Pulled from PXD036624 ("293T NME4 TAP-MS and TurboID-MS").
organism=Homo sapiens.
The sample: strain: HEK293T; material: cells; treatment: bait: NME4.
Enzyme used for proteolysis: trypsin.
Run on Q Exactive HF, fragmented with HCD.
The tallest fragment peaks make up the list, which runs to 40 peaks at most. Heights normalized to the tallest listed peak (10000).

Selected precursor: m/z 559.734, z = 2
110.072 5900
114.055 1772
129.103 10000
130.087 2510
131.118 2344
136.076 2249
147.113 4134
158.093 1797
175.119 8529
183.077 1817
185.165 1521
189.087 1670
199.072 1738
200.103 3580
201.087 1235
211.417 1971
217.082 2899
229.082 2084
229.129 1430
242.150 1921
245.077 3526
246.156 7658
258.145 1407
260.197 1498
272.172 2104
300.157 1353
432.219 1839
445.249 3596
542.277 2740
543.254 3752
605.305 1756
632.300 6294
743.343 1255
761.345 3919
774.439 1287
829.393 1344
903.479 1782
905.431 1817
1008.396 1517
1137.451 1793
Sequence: (ac)-ADEEAEQER
Assignment confidence: high, 99%
PTMs: acetylation on the N-terminus
Formula: C43H67N13O22
Cleavages seen: 6 of 8
Taxon: Homo sapiens
Residues whose order the peaks leave open: A5-E6, Q7-E8
Fragment ions:
110.072 5900 [?]
114.055 1772 [b1+]
129.103 10000 [?]
130.087 2510 [?]
131.118 2344 [?]
136.076 2249 [?]
147.113 4134 [?]
158.093 1797 [y1-NH3+]
175.119 8529 [y1+]
183.077 1817 [?]
185.165 1521 [?]
189.087 1670 [?]
199.072 1738 [?]
200.103 3580 [?]
201.087 1235 [a2+]
211.417 1971 [?]
217.082 2899 [?]
229.082 2084 [b2+]
229.129 1430 [?]
242.150 1921 [?]
245.077 3526 [?]
246.156 7658 [?]
258.145 1407 [?]
260.197 1498 [?]
272.172 2104 [?]
300.157 1353 [?]
432.219 1839 [y3+]
445.249 3596 [?]
542.277 2740 [?]
543.254 3752 [y4-H2O+]
605.305 1756 [?]
632.300 6294 [y5+]
743.343 1255 [y6-H2O+]
761.345 3919 [y6+]
774.439 1287 [?]
829.393 1344 [?]
903.479 1782 [?]
905.431 1817 [?]
1008.396 1517 [?]
1137.451 1793 [?]